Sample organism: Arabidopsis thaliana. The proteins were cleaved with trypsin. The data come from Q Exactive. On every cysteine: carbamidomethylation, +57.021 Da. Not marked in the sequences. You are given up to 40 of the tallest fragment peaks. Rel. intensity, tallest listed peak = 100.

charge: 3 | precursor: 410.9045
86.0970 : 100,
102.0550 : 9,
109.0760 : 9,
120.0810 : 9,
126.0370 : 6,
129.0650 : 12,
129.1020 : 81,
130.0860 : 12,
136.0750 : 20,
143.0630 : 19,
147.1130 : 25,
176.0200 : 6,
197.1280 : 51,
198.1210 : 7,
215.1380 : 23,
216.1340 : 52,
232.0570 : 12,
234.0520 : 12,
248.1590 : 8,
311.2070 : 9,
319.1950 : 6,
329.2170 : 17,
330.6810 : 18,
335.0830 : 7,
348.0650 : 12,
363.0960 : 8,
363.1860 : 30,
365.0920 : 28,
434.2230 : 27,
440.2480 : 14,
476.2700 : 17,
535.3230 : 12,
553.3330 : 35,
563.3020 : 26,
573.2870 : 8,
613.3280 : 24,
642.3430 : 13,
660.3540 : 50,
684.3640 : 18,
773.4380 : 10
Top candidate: EISKIPSLSEK
Assignment confidence: almost certain, 99%
PTMs: none
Elemental formula: C54H95N13O19
Bond coverage: 6 of 10
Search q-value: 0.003
Protein: Small ribosomal subunit protein uS14c (rps14, P56804)
Location: 30-40
Species: Arabidopsis thaliana
Observed mass: 1229.692 Da
Order taken from the database: E1-K4, S9-E10
Fragment assignments: [(147.1130, "y1"), (363.1860, "y3"), (476.2700, "y4"), (563.3020, "y5"), (660.3540, "y6"), (330.6810, "y6(2+)"), (773.4380, "y7"), (129.1020, "y1-18"), (130.0860, "y1-17"), (642.3430, "y6-18"), (440.2480, "b4-18"), (553.3330, "b5-18"), (102.0550, "a1"), (215.1380, "a2"), (198.1210, "internal SK-18"), (216.1340, "internal SK"), (311.2070, "internal ISK-18"), (329.2170, "internal ISK"), (86.0970, "imm. L/I")]